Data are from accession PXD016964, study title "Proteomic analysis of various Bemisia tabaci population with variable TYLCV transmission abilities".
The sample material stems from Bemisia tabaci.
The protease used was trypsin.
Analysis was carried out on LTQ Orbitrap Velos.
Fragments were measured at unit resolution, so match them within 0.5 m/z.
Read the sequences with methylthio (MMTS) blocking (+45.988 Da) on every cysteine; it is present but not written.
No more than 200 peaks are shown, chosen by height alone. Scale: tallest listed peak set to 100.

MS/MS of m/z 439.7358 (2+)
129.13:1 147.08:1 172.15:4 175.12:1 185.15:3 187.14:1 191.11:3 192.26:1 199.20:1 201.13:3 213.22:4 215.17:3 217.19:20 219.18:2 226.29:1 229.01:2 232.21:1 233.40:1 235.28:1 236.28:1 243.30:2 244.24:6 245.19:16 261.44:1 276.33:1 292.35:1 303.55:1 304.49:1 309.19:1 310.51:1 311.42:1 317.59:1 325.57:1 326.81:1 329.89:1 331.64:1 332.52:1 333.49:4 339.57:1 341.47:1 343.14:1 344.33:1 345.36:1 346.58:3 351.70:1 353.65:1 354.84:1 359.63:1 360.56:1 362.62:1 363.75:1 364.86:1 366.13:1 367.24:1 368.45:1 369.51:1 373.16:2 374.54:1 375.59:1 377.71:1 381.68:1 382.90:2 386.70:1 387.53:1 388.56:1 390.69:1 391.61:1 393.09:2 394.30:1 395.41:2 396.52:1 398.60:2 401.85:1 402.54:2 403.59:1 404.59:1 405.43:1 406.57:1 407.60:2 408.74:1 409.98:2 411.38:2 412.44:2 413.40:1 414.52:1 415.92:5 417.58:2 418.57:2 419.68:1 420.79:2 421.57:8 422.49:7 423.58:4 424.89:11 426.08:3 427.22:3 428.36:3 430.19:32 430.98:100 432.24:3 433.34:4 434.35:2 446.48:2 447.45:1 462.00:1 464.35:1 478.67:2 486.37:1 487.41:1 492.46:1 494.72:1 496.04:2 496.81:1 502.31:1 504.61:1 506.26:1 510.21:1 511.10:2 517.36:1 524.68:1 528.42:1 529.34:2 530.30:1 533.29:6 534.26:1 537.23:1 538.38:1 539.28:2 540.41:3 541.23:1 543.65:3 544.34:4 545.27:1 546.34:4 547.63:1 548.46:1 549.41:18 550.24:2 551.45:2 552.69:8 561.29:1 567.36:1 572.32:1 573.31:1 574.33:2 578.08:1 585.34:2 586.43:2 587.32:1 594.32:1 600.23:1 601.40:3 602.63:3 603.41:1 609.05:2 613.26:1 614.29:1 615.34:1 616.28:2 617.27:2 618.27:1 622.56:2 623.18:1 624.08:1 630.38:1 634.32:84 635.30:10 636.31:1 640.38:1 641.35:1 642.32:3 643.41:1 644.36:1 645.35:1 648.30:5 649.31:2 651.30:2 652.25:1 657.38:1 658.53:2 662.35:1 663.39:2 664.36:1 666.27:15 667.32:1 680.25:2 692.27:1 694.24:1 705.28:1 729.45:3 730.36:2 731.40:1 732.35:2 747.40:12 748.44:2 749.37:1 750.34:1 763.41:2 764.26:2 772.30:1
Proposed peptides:
  MLTSLGEK - 0.99
Modified residues: none
Calculated mass: 877.4579 Da
Mass error: -1.0 ppm
Explained intensity: 43%
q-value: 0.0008
Protein match: protein disulfide-isomerase (BEMITA_LOCUS8175, A0A9P0ADP1)
Protein positions: 312-319
Protein's organism: Bemisia tabaci
Measured neutral mass: 877.457 Da
Order not shown by the fragments: G6-K8
Interpreted peaks: 217.19 -> a2 | 245.19 -> b2 | 428.36 -> y4-18 | 430.98 -> precursor-18^2+ | 433.34 -> b4 | 533.29 -> y5 | 534.26 -> y5 isotope | 546.34 -> b5 | 585.34 -> b6-18 | 634.32 -> y6 | 635.30 -> y6 isotope | 729.45 -> y7-18 | 730.36 -> y7-18 isotope | 747.40 -> y7 | 748.44 -> y7 isotope